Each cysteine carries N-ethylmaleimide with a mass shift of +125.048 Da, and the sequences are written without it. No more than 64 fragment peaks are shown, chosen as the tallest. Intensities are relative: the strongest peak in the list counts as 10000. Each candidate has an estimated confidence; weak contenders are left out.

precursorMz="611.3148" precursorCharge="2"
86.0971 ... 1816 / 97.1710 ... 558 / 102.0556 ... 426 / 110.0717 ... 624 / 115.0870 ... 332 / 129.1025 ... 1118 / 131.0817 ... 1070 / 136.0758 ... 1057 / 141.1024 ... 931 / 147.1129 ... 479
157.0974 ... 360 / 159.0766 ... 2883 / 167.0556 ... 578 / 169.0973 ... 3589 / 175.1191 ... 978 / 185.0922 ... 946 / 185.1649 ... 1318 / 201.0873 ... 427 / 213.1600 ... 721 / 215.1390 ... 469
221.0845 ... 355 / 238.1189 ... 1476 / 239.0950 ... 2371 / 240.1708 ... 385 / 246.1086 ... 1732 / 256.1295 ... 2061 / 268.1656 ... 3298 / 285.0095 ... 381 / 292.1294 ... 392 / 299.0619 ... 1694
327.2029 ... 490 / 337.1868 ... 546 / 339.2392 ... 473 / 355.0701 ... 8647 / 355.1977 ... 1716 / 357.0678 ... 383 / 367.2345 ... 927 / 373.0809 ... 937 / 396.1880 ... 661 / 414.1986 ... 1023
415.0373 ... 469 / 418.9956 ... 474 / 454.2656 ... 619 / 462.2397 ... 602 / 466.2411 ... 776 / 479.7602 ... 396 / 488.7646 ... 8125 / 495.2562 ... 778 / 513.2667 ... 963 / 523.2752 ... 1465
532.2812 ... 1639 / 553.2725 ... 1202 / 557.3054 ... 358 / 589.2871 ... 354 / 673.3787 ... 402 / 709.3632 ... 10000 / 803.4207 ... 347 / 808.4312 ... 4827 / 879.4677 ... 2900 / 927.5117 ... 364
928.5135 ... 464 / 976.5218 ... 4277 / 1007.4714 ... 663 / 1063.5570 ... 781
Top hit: SASPAVVGSGSFR
Confidence in the match: 99%
Next best: none close
Mods: none
Molecular formula: C52H84N16O18
Calculated mass: 1220.6149 Da
Error: +0.1 ppm
Explained intensity: 68%
Source protein: LP18708p (nocte, Q9W2U7)
Precursor neutral mass: 1220.615 Da
Residues the ladder does not order: S1-A2, V7-G8, G10-F12
Assigned peaks:
86.0971 ... 1816 n/a / 97.1710 ... 558 n/a / 102.0556 ... 426 n/a / 110.0717 ... 624 n/a / 115.0870 ... 332 n/a / 129.1025 ... 1118 internal-VG-CO / 131.0817 ... 1070 a2 / 136.0758 ... 1057 n/a / 141.1024 ... 931 internal-PA-CO / 147.1129 ... 479 n/a
157.0974 ... 360 internal-VG / 159.0766 ... 2883 b2 / 167.0556 ... 578 n/a / 169.0973 ... 3589 internal-PA / 175.1191 ... 978 y1 / 185.0922 ... 946 internal-SP / 185.1649 ... 1318 n/a / 201.0873 ... 427 n/a / 213.1600 ... 721 n/a / 215.1390 ... 469 n/a
221.0845 ... 355 n/a / 238.1189 ... 1476 internal-ASP-H2O / 239.0950 ... 2371 n/a / 240.1708 ... 385 n/a / 246.1086 ... 1732 b3 / 256.1295 ... 2061 internal-ASP / 268.1656 ... 3298 internal-PAV / 285.0095 ... 381 n/a / 292.1294 ... 392 internal-GSF / 299.0619 ... 1694 n/a
327.2029 ... 490 internal-AVVG / 337.1868 ... 546 n/a / 339.2392 ... 473 n/a / 355.0701 ... 8647 n/a / 355.1977 ... 1716 internal-SPAV / 357.0678 ... 383 n/a / 367.2345 ... 927 internal-PAVV / 373.0809 ... 937 n/a / 396.1880 ... 661 b5-H2O / 414.1986 ... 1023 b5
415.0373 ... 469 n/a / 418.9956 ... 474 n/a / 454.2656 ... 619 n/a / 462.2397 ... 602 n/a / 466.2411 ... 776 y4 / 479.7602 ... 396 y10-H2O(2+) / 488.7646 ... 8125 y10(2+) / 495.2562 ... 778 b6-H2O / 513.2667 ... 963 b6 / 523.2752 ... 1465 y11-H2O(2+)
532.2812 ... 1639 y11(2+) / 553.2725 ... 1202 y5 / 557.3054 ... 358 n/a / 589.2871 ... 354 n/a / 673.3787 ... 402 n/a / 709.3632 ... 10000 y7 / 803.4207 ... 347 n/a / 808.4312 ... 4827 y8 / 879.4677 ... 2900 y9 / 927.5117 ... 364 n/a
928.5135 ... 464 n/a / 976.5218 ... 4277 y10 / 1007.4714 ... 663 n/a / 1063.5570 ... 781 y11

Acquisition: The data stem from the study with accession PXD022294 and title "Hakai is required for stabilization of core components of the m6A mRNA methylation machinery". The sample is from Drosophila melanogaster. Sample details: strain: S2R+; material: cells; genotype: control knockdown (lacZ dsRNA). The proteins were cleaved with trypsin. These are HCD spectra acquired on Q Exactive Plus.